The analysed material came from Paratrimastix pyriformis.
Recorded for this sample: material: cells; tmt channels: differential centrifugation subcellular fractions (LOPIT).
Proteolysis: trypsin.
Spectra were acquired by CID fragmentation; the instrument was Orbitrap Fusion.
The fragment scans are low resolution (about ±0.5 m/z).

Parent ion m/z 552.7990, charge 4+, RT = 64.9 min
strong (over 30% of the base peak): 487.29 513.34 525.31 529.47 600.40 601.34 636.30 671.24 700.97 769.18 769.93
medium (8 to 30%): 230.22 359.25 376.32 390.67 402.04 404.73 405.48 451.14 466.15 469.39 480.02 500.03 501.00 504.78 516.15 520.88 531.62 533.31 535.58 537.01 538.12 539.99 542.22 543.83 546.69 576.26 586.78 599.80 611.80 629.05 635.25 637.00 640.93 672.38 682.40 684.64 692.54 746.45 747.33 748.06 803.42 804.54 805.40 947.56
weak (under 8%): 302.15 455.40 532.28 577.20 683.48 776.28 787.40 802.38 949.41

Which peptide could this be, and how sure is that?
(+229.16)-EQIAHEVDREHALYLR
Confidence in the match: almost certain

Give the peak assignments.
359.25 (b1), 404.73 (b5²⁺), 451.14 (y3), 469.39 (b6²⁺ or b2-H2O), 487.29 (b2), 513.34 (y12³⁺), 525.31 (b11³⁺), 529.47 (y8²⁺), 576.26 (b8²⁺), 586.78 (y9²⁺ or b13³⁺), 600.40 (b3), 636.30 (y10²⁺), 671.24 (b4), 672.38 (b4 13C), 700.97 (y11²⁺), 769.18 (y12²⁺), 787.40 (b11²⁺), 805.40 (y13²⁺)